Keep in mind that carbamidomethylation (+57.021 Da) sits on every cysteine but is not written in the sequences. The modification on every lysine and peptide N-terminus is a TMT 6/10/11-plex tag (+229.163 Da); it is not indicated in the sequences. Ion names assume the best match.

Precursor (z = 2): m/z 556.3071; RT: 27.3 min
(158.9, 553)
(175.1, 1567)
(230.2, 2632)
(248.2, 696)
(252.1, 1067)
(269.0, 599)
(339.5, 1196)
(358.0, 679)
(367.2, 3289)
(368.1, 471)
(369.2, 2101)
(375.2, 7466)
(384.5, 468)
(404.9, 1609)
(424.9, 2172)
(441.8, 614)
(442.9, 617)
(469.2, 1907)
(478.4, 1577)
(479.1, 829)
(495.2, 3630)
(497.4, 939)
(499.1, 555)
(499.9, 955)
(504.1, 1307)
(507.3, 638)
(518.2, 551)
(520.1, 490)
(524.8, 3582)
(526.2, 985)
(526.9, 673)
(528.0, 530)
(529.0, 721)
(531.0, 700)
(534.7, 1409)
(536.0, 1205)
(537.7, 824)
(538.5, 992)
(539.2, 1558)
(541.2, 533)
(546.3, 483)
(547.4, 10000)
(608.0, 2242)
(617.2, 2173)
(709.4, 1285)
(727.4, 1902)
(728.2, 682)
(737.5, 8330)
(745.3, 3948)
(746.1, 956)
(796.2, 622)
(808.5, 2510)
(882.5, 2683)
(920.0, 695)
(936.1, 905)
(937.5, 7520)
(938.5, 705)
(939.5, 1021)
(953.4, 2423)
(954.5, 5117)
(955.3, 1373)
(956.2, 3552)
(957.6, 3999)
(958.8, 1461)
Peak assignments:
- 175.1: y1
- 358.0: y3-NH3
- 367.2: b1
- 368.1: b1 13C
- 375.2: y3
- 404.9: b5 2+
- 469.2: b6 2+
- 478.4: b2-NH3
- 495.2: b2
- 504.1: y4
- 547.4: precursor-H2O 2+
- 617.2: y5
- 727.4: y6-H2O
- 728.2: y6-H2O 13C
- 737.5: b4
- 745.3: y6
- 808.5: b5
- 937.5: b6
- 938.5: b6 13C
ID: HQIEAER [99%]
Mods: only the fixed ones | Calculated mass: 1110.5985 Da | Precursor error: +1.1 ppm | Bond coverage: 6 of 6 | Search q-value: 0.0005 | From protein: Adenylate kinase 7 (PAPYR_3531, A0ABQ8UMS1) | Protein positions: 590-596 | Protein's organism: Paratrimastix pyriformis | Observed mass: 1110.600 Da | Stretches of unproven order: none

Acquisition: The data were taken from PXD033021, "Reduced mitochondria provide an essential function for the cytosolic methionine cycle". Sample: Paratrimastix pyriformis. Experimental condition: material: cells; tmt channels: differential centrifugation subcellular fractions (LOPIT). The protein sample was treated with trypsin for digestion. Precursors were fragmented using CID; instrument: Orbitrap Fusion. Fragments were measured at unit resolution, so match them within 0.5 m/z.